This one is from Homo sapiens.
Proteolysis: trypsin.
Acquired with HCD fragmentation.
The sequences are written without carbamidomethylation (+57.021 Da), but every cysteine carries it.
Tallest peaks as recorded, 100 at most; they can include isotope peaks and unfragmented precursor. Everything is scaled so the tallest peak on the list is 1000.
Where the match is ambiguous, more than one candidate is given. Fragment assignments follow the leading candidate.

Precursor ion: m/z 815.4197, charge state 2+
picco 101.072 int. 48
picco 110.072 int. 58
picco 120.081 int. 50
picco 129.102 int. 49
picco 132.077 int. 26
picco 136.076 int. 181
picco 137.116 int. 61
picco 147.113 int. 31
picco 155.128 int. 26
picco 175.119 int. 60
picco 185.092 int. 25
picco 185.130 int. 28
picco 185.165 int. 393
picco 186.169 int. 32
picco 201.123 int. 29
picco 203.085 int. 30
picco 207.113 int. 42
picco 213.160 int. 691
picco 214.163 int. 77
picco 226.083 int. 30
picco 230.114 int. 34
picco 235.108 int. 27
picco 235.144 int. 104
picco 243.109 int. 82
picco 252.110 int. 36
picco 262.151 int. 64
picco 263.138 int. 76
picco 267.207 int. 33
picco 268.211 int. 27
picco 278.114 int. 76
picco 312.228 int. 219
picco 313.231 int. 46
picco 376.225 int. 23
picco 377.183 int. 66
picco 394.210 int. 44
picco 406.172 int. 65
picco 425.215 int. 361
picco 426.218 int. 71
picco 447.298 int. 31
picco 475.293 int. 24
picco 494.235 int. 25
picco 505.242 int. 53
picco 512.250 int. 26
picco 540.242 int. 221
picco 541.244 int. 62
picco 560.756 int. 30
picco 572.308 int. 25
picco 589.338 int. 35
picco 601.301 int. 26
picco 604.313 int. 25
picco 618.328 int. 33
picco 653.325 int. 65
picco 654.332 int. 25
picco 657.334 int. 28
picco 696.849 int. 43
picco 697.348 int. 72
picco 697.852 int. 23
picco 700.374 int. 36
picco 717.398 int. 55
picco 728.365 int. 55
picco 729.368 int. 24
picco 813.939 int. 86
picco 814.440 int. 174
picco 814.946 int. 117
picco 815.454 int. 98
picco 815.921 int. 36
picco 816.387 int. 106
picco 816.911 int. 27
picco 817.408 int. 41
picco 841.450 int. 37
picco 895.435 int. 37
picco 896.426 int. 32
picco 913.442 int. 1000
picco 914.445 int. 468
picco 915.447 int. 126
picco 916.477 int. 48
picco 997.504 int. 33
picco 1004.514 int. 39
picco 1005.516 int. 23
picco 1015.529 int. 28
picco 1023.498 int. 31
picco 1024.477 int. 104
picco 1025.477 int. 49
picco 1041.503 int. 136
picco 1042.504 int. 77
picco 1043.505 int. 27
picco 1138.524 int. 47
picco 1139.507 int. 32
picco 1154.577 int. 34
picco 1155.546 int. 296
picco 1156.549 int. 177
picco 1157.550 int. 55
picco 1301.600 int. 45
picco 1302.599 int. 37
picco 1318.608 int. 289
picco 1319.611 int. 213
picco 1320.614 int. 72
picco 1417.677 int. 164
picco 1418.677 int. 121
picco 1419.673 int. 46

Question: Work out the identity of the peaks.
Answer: 101.072 is imm(Q) | 136.076 is imm(Y) | 175.119 is y1 | 185.165 is a2 | 186.169 is a2 M+1 | 213.160 is b2 | 214.163 is b2 M+1 | 235.144 is VY-CO internal | 243.109 is NQ internal | 262.151 is y2 | 263.138 is VY internal | 278.114 is YN internal | 312.228 is b3 | 313.231 is b3 M+1 | 377.183 is VYN internal | 406.172 is YNQ internal | 425.215 is y3 | 426.218 is y3 M+1 | 447.298 is a4 | 475.293 is b4 | 505.242 is VYNQ internal | 512.250 is y8-H2O²⁺ | 540.242 is y4 | 541.244 is y4 M+1 | 572.308 is b5-NH3 | 589.338 is b5 | 653.325 is y5 | 654.332 is y5 M+1 | 700.374 is b6-NH3 | 717.398 is b6 | 895.435 is y7-H2O | 913.442 is y7 | 914.445 is y7 M+1 | 915.447 is y7 M+2 | 1023.498 is y8-H2O | 1024.477 is y8-NH3 | 1025.477 is y8-NH3 M+1 | 1041.503 is y8 | 1042.504 is y8 M+1 | 1043.505 is y8 M+2 | 1138.524 is y9-NH3 | 1155.546 is y9 | 1156.549 is y9 M+1 | 1157.550 is y9 M+2 | 1318.608 is y10 | 1319.611 is y10 M+1 | 1320.614 is y10 M+2 | 1417.677 is y11 | 1418.677 is y11 M+1 | 1419.673 is y11 M+2

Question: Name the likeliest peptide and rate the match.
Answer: IVVYNQPYIN[Deamidated]YSR (almost certain, 99%)